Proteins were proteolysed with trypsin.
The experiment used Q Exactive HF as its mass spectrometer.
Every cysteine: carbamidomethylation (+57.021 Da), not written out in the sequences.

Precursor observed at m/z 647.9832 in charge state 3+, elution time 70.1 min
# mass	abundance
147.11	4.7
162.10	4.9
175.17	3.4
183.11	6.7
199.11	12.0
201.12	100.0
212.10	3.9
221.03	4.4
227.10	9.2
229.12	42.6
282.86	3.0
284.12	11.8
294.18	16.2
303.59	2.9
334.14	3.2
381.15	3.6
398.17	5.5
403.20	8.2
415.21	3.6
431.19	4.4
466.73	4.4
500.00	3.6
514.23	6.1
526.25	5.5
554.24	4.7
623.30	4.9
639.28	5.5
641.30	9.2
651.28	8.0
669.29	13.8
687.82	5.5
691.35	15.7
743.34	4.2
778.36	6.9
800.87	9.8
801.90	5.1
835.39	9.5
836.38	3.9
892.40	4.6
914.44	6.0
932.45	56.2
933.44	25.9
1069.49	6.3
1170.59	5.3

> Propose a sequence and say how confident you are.
DLLPEGFTHPGSPNGEFK
Probability: 0.99

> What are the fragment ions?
{"147.11": "y1", "199.11": "PE-CO internal", "201.12": "a2", "227.10": "PE internal", "229.12": "b2", "284.12": "PEG internal", "294.18": "y2", "431.19": "PEGF internal", "466.73": "y9++", "526.25": "y10-H2O++", "669.29": "PEGFTH internal", "687.82": "y13++", "691.35": "y6", "743.34": "y14-H2O++", "778.36": "y7", "800.87": "y15++", "835.39": "y8", "914.44": "y9-H2O", "932.45": "y9", "1069.49": "y10"}